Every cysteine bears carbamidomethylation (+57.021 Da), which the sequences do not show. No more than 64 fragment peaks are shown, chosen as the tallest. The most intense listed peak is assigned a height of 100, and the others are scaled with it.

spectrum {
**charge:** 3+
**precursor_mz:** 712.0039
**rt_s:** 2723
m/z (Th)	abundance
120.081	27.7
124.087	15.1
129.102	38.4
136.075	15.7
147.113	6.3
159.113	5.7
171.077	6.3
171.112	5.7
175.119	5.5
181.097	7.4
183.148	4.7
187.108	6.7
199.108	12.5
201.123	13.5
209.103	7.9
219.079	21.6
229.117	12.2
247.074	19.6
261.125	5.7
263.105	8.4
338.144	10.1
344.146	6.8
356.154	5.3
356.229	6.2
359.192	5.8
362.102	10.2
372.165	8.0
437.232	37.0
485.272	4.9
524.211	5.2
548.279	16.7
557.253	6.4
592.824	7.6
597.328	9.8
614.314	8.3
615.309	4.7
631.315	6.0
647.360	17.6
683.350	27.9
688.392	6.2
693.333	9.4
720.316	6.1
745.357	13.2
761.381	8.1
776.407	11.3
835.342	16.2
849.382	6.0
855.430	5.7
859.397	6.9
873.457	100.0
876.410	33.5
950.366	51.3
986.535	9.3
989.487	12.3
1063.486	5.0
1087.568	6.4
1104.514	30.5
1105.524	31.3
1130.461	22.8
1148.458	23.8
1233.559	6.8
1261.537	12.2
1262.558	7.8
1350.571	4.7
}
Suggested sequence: DRGPMYDDPTLPEGWTRK
Assignment confidence: 0.99
Lower-ranked matches: none
Calculated monoisotopic mass: 2132.9949 Da
Neutral mass: 2132.990 Da
Residues whose order the peaks leave open: D1-M5, G14-R17
Assignments: 147.113 y1 +K; 647.360 y5; 776.407 y6 +E; 873.457 y7 +P; 437.232 y7++; 986.535 y8 +L; 1087.568 y9 +T; 592.824 y10++ +P; 557.253 b5; 720.316 b6 +Y; 835.342 b7 +D; 950.366 b8 +D; 524.211 b9++ +P; 1148.458 b10 +T; 1261.537 b11 +L; 129.102 y1-H2O; 1130.461 b10-H2O; 1233.559 a11; 136.075 Y immonium

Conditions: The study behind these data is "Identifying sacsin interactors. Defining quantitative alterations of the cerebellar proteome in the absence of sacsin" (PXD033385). Species in the dataset: Homo sapiens and Mus musculus. Experimental condition: strain: C57BL/6; material: cerebellum; genotype: Sacs knockout; extract: whole tissue lysate (8 M urea); method: Orbitrap Exploris 480. Enzyme: trypsin. Fragmentation technique: HCD.